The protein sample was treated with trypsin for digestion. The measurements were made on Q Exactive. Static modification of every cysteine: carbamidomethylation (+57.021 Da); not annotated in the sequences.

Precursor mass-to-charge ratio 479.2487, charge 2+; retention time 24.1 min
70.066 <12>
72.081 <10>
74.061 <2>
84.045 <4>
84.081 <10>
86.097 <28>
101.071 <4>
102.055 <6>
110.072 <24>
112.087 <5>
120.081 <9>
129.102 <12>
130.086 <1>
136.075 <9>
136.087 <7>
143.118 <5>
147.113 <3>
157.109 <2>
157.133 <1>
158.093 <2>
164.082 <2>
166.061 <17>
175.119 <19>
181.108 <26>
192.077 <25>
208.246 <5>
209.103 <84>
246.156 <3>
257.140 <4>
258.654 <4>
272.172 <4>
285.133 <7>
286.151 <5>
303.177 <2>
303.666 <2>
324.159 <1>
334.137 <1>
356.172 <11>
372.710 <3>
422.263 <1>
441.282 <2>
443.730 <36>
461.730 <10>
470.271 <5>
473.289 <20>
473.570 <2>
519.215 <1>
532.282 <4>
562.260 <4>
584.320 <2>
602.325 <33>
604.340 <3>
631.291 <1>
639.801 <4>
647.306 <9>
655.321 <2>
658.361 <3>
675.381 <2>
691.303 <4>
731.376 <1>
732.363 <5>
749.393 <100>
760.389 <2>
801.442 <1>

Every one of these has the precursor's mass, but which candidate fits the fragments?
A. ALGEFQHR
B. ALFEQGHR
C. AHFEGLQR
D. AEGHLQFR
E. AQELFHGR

Select C (AHFEGLQR).

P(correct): 99%
Annotation:
175.119 y1
303.177 y2
602.325 y5
749.393 y6
443.730 y7^2
209.103 b2
356.172 b3
655.321 b6
157.109 y1-18
158.093 y1-17
286.151 y2-17
584.320 y5-18
732.363 y6-17
181.108 a2
257.140 int. HF-28
285.133 int. HF
334.137 int. FEG
84.045 immonium E-18
86.097 immonium L/I
101.071 immonium Q
102.055 immonium E
110.072 immonium H
112.087 immonium R-17
120.081 immonium F
Likely also present: KAIQYAIDNDRK, charge 3, m/z 478.93; its peaks: y1 147.113, b4 441.282, y4 532.282, y5 647.306, b6 675.381, y6 760.389